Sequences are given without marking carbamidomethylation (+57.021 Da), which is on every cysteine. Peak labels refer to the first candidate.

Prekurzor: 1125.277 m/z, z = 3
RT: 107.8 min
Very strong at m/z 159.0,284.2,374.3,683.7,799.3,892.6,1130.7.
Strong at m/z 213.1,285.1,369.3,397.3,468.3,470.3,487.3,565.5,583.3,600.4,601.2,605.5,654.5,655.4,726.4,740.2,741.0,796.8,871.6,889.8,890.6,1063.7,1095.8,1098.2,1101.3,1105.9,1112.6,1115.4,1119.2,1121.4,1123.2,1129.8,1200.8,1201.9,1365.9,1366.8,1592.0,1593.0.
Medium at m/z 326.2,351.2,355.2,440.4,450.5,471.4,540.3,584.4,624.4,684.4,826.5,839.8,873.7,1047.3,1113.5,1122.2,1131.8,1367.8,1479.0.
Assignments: 159.0 -> imm(W), 213.1 -> b2, 284.2 -> b3, 355.2 -> b4, 374.3 -> y3, 487.3 -> y4, 565.5 -> y10^2, 600.4 -> y5, 654.5 -> y6-17, 683.7 -> b14^2, 740.2 -> b15^2, 796.8 -> b16^2, 799.3 -> y15^2, 889.8 -> b17^2, 1112.6 -> y10-17, 1113.5 -> y10-17 M+1, 1123.2 -> b22^2, 1129.8 -> y10, 1200.8 -> y11, 1201.9 -> y11 M+1, 1365.9 -> b14, 1366.8 -> b14 M+1, 1479.0 -> b15, 1592.0 -> b16, 1593.0 -> b16 M+1
Assignment: LVAATIEASHDEAGIIWPDAIAPFDVALINLK (0.90)
PTMs: none
Elemental formula: C156H245N37O46
Intensity explained: 51%

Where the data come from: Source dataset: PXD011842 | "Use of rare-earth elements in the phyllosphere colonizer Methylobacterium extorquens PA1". The biological source of the sample is Methylorubrum extorquens PA1. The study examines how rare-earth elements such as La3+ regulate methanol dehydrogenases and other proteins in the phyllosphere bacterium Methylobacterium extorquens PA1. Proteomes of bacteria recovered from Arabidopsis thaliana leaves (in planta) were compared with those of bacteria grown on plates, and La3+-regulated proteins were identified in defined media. Proteins were subjected to digestion with trypsin. Spectra were acquired by HCD fragmentation; the instrument was Orbitrap Fusion. Fragments were measured at unit resolution, so match them within 0.5 m/z.